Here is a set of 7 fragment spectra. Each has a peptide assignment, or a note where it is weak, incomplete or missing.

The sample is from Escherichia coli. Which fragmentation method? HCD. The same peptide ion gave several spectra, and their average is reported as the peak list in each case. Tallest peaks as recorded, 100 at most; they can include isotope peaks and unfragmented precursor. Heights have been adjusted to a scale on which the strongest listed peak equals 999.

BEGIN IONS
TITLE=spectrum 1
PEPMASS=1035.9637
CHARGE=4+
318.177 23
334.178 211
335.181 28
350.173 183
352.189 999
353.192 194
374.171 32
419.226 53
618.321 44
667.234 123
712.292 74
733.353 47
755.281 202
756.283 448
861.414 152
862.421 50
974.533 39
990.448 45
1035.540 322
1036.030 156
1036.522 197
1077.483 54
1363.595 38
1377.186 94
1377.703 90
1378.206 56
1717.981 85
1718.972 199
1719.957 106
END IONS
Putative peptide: LGFKGETQINSDLTGYGQWEYN(+0.98)FQGNN(+0.98)SEGADAQTGNK (confidence 10%); or LGFKGETQIN(+0.98)SDLTGYGQWEYNFQGNN(+0.98)SEGADAQTGNK (confidence 10%); or LGFKGETQINSDLTGYGQWEYN(+0.98)FQGN(+0.98)NSEGADAQTGNK (confidence 10%); or LGFKGETQIN(+0.98)SDLTGYGQWEYNFQGN(+0.98)NSEGADAQTGNK (confidence 10%); or none of these (confidence 60%)
Positional isomers that this scan does not fully resolve.
Explained peaks for the leading candidate:
b3 318.177
y4 419.226
y6 618.321
y7 733.353
y9 861.414
y9 iso1 862.421
b9 974.533
y10 990.448
y11 1077.483
y14 1363.595

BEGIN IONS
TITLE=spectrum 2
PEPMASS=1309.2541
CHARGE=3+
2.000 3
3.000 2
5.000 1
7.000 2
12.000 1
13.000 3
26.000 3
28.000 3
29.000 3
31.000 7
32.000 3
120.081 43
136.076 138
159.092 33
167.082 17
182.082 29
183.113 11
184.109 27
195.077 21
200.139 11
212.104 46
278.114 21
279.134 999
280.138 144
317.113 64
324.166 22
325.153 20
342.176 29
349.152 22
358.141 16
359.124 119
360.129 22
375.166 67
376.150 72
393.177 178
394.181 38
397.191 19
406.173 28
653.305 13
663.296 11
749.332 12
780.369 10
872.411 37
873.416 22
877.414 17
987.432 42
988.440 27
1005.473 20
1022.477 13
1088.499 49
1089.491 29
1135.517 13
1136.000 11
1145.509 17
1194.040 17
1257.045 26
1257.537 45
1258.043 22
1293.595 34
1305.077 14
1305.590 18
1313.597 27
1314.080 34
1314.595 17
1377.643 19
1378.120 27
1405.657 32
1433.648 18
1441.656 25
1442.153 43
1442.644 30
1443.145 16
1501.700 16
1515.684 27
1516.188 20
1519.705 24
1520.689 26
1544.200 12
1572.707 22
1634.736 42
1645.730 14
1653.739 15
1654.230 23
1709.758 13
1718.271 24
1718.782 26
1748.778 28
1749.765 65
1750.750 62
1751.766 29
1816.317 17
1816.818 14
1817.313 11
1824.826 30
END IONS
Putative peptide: LGWSQYHDTGFINN(+0.98)N(+0.98)GPTHENQLGAGAFGGYQVNPY (confidence 45%); or LGWSQYHDTGFIN(+0.98)NN(+0.98)GPTHENQLGAGAFGGYQVNPY (confidence 30%); or LGWSQYHDTGFINNN(+0.98)GPTHEN(+0.98)QLGAGAFGGYQVNPY (confidence 5%); or none of these (confidence 20%)
Positional isomers that this scan does not fully resolve.
Explained peaks for the leading candidate:
F immonium 120.081
Y immonium 136.076
W immonium 159.092
y1 182.082
int. NP-28 184.109
int. NP 212.104
int. GGY 278.114
y2 279.134
y2 iso1 280.138
int. QVN 342.176
int. GYQ 349.152
y3-18 375.166
y3-17 376.150
y3 393.177
y3 iso1 394.181
int. GGYQ 406.173
b7 872.411
b7 iso1 873.416
b8 987.432
b8 iso1 988.440
b9 1088.499
b9 iso1 1089.491
b20^2 1136.000
b10 1145.509
b22^2 1257.045
b22^2 iso1 1257.537
b22^2 iso2 1258.043
b23-17^2 1305.077
b23-17^2 iso1 1305.590
b23^2 1313.597
b23^2 iso1 1314.080
b23^2 iso2 1314.595
b25^2 1377.643
b12 1405.657
b27^2 1441.656
b27^2 iso1 1442.153
b27^2 iso2 1442.644
b27^2 iso3 1443.145
b13-18 1501.700
b13 1519.705
b13 iso1 1520.689
b14 1634.736
b31^2 1653.739
b31^2 iso1 1654.230
b15 1749.765
b15 iso1 1750.750
b15 iso2 1751.766

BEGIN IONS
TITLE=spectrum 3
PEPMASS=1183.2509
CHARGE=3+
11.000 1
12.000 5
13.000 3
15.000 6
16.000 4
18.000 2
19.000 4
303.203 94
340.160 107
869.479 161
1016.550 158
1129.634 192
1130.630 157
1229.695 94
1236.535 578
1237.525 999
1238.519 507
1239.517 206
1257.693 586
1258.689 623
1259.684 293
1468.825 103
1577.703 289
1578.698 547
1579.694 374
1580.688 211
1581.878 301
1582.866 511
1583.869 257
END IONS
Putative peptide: LIRDSGQVFLQPLNPQYPMIPC(+57.02)N(+0.98)ESC(+57.02)SVVGK (confidence 55%); or LIRDSGQVFLQPLN(+0.98)PQYPMIPC(+57.02)NESC(+57.02)SVVGK (confidence 35%)
Positional isomers that this scan does not fully resolve.
Explained peaks for the leading candidate:
y3 303.203
int. NPQ 340.160
b8 869.479
b9 1016.550
b10 1129.634
b10 iso1 1130.630
a11 1229.695
y11 1237.525
y11 iso1 1238.519
y11 iso2 1239.517
b11 1257.693
b11 iso1 1258.689
b11 iso2 1259.684
y14 1578.698
y14 iso1 1579.694
y14 iso2 1580.688
b14 1581.878
b14 iso1 1582.866
b14 iso2 1583.869

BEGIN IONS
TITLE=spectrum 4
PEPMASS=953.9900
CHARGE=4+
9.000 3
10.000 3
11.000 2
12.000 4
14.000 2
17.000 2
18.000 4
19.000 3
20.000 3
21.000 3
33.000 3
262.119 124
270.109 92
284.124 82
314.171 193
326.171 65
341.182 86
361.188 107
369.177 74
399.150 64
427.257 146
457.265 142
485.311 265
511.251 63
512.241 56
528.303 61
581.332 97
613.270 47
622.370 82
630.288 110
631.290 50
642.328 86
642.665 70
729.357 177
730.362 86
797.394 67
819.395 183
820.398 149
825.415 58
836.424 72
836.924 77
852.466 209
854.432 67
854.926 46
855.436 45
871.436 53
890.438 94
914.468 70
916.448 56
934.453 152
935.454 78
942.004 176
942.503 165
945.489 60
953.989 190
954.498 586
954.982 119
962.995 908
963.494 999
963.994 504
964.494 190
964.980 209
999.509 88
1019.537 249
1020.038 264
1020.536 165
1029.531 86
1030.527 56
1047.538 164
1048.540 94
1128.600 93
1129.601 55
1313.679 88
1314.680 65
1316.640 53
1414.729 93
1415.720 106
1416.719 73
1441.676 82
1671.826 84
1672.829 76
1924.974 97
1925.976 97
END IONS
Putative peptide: LAEIYSEAGLPN(+0.98)GVFNVLPGVGAETGQYLTEHPGIAK (confidence 55%); or LAEIYSEAGLPDGVFNVLPGVGAETGQYLTEHPGIAK (confidence 35%)
Explained peaks for the leading candidate:
int. FN 262.119
int. PN(+0.98)G 270.109
b3 314.171
int. LPN(+0.98) 326.171
int. VFN 361.188
int. PN(+0.98)GV 369.177
b4 427.257
y5 485.311
int. PGVGAE 511.251
y6 622.370
int. PN(+0.98)GVFN 630.288
int. PN(+0.98)GVFN iso1 631.290
y19^3 642.328
y19^3 iso1 642.665
y16^2 836.424
y16^2 iso1 836.924
y8 852.466
y18^2 914.468
b9-18 916.448
b9 934.453
b9 iso1 935.454
prec^4 953.989
y19^2 962.995
y19^2 iso1 963.494
y19^2 iso2 963.994
y19^2 iso3 964.494
y20^2 1019.537
y20^2 iso1 1020.038
y20^2 iso2 1020.536
b10-18 1029.531
b10-18 iso1 1030.527
b10 1047.538
b10 iso1 1048.540
y10 1128.600
y10 iso1 1129.601
y12 1313.679
y12 iso1 1314.680
b13 1316.640
y13 1414.729
b14 1415.720
b14 iso1 1416.719
y16 1671.826
y16 iso1 1672.829
y19 1924.974
y19 iso1 1925.976

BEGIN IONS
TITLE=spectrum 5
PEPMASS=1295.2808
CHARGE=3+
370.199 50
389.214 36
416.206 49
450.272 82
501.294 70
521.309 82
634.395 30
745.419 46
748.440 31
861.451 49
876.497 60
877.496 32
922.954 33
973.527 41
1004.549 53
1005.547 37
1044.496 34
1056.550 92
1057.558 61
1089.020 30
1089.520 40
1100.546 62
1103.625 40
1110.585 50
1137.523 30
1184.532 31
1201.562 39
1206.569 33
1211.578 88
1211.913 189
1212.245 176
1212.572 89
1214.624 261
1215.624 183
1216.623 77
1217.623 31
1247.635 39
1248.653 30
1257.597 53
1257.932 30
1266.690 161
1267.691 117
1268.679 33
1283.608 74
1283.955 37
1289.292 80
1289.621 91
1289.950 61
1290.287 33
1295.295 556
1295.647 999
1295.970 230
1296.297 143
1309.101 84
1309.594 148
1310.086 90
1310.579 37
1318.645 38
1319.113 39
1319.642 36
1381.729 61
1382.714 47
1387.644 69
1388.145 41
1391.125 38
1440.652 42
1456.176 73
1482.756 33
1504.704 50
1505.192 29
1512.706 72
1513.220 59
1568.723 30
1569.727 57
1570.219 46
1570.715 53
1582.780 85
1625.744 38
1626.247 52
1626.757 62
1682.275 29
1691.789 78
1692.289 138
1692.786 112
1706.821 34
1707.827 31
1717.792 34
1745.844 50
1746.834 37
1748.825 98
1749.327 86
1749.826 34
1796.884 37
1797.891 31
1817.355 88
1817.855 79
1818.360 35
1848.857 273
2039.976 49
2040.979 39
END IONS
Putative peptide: LHHIMLDIHHAC(+57.02)VEHGGEGEQ(+0.98)TN(+0.98)YVQGANIAGFVK (confidence 99%)
Formula: C169H255N49O53S2; Share of listed intensity explained: 70%; Protein match: NADP-specific glutamate dehydrogenase (gdhA, P00370); Protein's organism: Escherichia coli
Explained peaks:
b3-18 370.199
int. IAGF 389.214
y4 450.272
b4 501.294
y5 521.309
y6 634.395
b6 745.419
y7 748.440
y9 876.497
y9 iso1 877.496
b8 973.527
y10 1004.549
y10 iso1 1005.547
y11 1103.625
b9 1110.585
b21^2 1201.562
y33^3 1211.913
y33^3 iso1 1212.245
y33^3 iso2 1212.572
b10 1247.635
b10 iso1 1248.653
y34^3 1257.597
y34^3 iso1 1257.932
y12 1266.690
y12 iso1 1267.691
y12 iso2 1268.679
y24^2 1283.608
prec-18^3 1289.292
prec-18^3 iso1 1289.621
prec-18^3 iso2 1289.950
prec-18^3 iso3 1290.287
prec^3 1295.295
prec^3 iso1 1295.647
prec^3 iso2 1295.970
prec^3 iso3 1296.297
b23^2 1309.594
b23^2 iso1 1310.086
b23^2 iso2 1310.579
b11 1318.645
y25^2 1319.113
b11 iso1 1319.642
y13 1381.729
y13 iso1 1382.714
y26^2 1387.644
y26^2 iso1 1388.145
b24^2 1391.125
b25^2 1440.652
y27^2 1456.176
y14 1482.756
b26^2 1504.704
b26^2 iso1 1505.192
y28^2 1512.706
y28^2 iso1 1513.220
b28^2 1568.723
b29^2 1625.744
b29^2 iso1 1626.247
b29^2 iso2 1626.757
b30^2 1682.275
b14 1706.821
b14 iso1 1707.827
b31^2 1717.792
y32^2 1748.825
y32^2 iso1 1749.327
y32^2 iso2 1749.826
y33^2 1817.355
y33^2 iso1 1817.855
y33^2 iso2 1818.360

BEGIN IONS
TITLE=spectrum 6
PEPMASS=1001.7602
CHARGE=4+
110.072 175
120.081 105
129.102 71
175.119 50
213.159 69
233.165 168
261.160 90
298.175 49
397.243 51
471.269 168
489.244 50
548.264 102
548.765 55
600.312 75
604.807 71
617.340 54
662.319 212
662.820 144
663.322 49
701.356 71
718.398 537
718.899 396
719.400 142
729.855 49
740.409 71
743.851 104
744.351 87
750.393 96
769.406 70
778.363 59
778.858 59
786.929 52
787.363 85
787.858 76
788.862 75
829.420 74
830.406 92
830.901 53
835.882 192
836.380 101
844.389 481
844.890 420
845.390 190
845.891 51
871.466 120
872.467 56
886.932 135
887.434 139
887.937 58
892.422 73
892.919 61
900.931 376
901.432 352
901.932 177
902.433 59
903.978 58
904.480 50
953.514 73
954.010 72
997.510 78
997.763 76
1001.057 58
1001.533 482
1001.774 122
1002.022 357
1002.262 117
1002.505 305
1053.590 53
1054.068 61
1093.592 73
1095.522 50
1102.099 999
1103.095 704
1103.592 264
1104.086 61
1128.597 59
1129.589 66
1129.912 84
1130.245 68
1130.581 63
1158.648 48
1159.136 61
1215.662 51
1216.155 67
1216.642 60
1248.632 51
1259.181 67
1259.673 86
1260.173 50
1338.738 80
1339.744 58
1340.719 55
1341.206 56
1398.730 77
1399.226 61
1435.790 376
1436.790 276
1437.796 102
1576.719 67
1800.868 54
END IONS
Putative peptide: LFNNKPDEHLDYSN(+0.98)IPTVVFSHPPIGTVGLTEPQAR (confidence 99%)
Formula: C181H275N47O56; Share of listed intensity explained: 51%; Protein match: Glutathione reductase (gor, P06715); Protein's organism: Escherichia coli
Explained peaks:
H immonium 110.072
F immonium 120.081
y1 175.119
a2 233.165
b2 261.160
int. PTV 298.175
int. PTVV 397.243
y4 471.269
b4 489.244
b9^2 548.264
b9^2 iso1 548.765
y5 600.312
b10^2 604.807
b5 617.340
b11^2 662.319
b11^2 iso1 662.820
b11^2 iso2 663.322
y6 701.356
y14^2 718.398
y14^2 iso1 718.899
y14^2 iso2 719.400
b12^2 743.851
b12^2 iso1 744.351
b13-18^2 778.363
b13-18^2 iso1 778.858
y15^2 786.929
b13^2 787.363
b13^2 iso1 787.858
b7 829.420
b14-18^2 835.882
b14-18^2 iso1 836.380
y8 871.466
y8 iso1 872.467
b15-18^2 892.422
b15-18^2 iso1 892.919
y17^2 903.978
y17^2 iso1 904.480
y18^2 953.514
y18^2 iso1 954.010
prec-17^4 997.510
prec-17^4 iso1 997.763
y21-17^2 1093.592
b9 1095.522
y21^2 1102.099
y11 1128.597
y11 iso1 1129.589
y11 iso2 1130.581
y22^2 1158.648
y22^2 iso1 1159.136
y34^3 1248.632
y13 1338.738
y13 iso1 1339.744
y14 1435.790
y14 iso1 1436.790
y14 iso2 1437.796

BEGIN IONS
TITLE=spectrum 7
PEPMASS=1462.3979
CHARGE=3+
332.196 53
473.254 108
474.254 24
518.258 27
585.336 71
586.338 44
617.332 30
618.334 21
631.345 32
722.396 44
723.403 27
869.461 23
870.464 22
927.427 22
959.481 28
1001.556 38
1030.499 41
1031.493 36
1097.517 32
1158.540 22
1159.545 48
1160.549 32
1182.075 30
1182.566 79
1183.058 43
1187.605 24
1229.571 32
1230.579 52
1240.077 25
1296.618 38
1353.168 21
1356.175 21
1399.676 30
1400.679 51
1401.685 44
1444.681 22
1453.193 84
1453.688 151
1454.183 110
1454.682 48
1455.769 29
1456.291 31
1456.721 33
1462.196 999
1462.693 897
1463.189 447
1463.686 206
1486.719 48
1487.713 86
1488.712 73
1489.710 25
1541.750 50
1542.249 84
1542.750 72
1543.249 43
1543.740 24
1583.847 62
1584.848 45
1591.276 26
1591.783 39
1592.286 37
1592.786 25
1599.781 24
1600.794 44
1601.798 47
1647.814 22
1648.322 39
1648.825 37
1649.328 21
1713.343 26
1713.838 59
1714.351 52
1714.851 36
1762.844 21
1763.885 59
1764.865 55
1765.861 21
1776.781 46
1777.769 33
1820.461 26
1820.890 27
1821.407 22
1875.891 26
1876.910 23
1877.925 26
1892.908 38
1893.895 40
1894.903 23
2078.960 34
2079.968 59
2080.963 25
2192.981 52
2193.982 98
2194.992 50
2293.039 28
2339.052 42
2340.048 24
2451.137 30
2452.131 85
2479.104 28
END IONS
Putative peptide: LFADEGLN(+0.98)VMLVGDSLGMTVQGHDSTLPVTVADIAYHTAAVR (confidence 90%)
Formula: C192H306N50O63S2; Share of listed intensity explained: 16%; Protein match: 3-methyl-2-oxobutanoate hydroxymethyltransferase (panB, P31057); Protein's organism: Escherichia coli
Explained peaks:
b3 332.196
y9 1001.556
y11 1187.605
y28^2 1455.769
y28^2 iso1 1456.291
prec-17^3 1456.721
y30^2 1541.750
y30^2 iso1 1542.249
y30^2 iso2 1542.750
y30^2 iso3 1543.249
y15 1583.847
y15 iso1 1584.848
y31^2 1591.276
y31^2 iso1 1591.783
y31^2 iso2 1592.286
y31^2 iso3 1592.786
b31^2 1599.781
y32^2 1647.814
y32^2 iso1 1648.322
y32^2 iso2 1648.825
y32^2 iso3 1649.328
y33^2 1713.343
y33^2 iso1 1713.838
y33^2 iso2 1714.351
y33^2 iso3 1714.851
y34^2 1762.844
y35^2 1820.461